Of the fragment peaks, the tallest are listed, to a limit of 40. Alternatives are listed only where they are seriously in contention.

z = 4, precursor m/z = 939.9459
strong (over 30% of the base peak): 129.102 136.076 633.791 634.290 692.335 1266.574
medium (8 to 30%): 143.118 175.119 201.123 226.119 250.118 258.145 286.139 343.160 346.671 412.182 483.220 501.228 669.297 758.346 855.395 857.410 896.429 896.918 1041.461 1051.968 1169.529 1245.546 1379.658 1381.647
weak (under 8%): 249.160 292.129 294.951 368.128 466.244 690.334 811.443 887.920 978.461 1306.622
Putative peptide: (cam)-VEGGTWAVYERPNFAGYM(ox)YILPQGEYPEYQR
Confidence: 0.40
Observed mass: 3755.754 Da
Annotation: 129.102 (a1); 136.076 (Y immonium); 175.119 (y1); 226.119 (int PQ); 258.145 (a2); 286.139 (b2); 292.129 (int YQ); 343.160 (b3); 346.671 (y5++); 368.128 (int GYM(ox)); 412.182 (int PQGE); 466.244 (y3); 483.220 (b5-H2O); 501.228 (b5); 633.791 (y10++); 634.290 (y10++ isotope); 669.297 (b6-H2O); 690.334 (y11++); 692.335 (y5); 758.346 (b7); 855.395 (y6); 857.410 (b8); 887.920 (b16-NH3++); 896.429 (b16++); 1041.461 (y8); 1169.529 (y9); 1266.574 (y10); 1379.658 (y11)

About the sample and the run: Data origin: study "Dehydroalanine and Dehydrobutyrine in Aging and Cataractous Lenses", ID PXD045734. The origin of the sample is Homo sapiens. Sample conditions: material: lens fiber cells; extract: urea-insoluble fraction; lens region: outer nucleus. Proteolysis was carried out with trypsin. The spectra come from Q Exactive, and fragmentation was by HCD.